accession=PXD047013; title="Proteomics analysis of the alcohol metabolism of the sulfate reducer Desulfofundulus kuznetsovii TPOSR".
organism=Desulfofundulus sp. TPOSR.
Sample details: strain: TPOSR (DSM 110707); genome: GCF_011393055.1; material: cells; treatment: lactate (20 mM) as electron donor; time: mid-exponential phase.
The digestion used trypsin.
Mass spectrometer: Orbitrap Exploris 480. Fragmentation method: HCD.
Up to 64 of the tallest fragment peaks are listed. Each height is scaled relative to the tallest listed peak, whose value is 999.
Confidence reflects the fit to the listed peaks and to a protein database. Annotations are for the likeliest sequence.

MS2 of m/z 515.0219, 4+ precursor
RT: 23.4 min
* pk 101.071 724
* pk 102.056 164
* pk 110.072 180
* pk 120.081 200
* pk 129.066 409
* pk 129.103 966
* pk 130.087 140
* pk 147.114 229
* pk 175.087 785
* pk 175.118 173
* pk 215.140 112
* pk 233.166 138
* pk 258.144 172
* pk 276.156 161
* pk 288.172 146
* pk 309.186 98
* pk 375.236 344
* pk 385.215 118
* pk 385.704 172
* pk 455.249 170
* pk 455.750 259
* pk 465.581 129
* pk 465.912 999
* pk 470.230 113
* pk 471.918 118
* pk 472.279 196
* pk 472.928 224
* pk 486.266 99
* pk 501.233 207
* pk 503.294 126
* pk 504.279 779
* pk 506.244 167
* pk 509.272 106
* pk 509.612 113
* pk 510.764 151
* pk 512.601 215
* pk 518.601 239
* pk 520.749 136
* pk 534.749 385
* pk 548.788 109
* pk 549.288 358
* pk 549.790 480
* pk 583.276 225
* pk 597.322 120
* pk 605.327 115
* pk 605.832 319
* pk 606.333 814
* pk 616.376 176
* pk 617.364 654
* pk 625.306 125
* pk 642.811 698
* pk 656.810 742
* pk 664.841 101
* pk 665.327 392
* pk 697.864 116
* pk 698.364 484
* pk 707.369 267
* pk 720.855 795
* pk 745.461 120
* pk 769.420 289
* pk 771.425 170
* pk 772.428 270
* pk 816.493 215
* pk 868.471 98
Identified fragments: y1 +R at 175.118; y3 +SL at 375.236; y4 +E at 504.279; y5 +L at 617.364; y5++ at 309.186; y6 +K at 745.461; b4 at 506.244; b7++ +NYR at 470.230; b8++ +E at 534.749; b9++ +P at 583.276; b10++ +F at 656.810; b11++ +K at 720.855; b12+++ +L at 518.601; y4-H2O at 486.266; prec-NH3++++ at 510.764; immonium E at 102.056; immonium F at 120.081
What it could be:
1. RAYDNYREPFKLESLR (99%)
Mods: none | Molecular formula: C92H141N27O27 | Monoisotopic mass: 2056.0490 Da | Precursor mass error: +4.6 ppm | Matched intensity: 29% | Precursor neutral mass: 2056.058 Da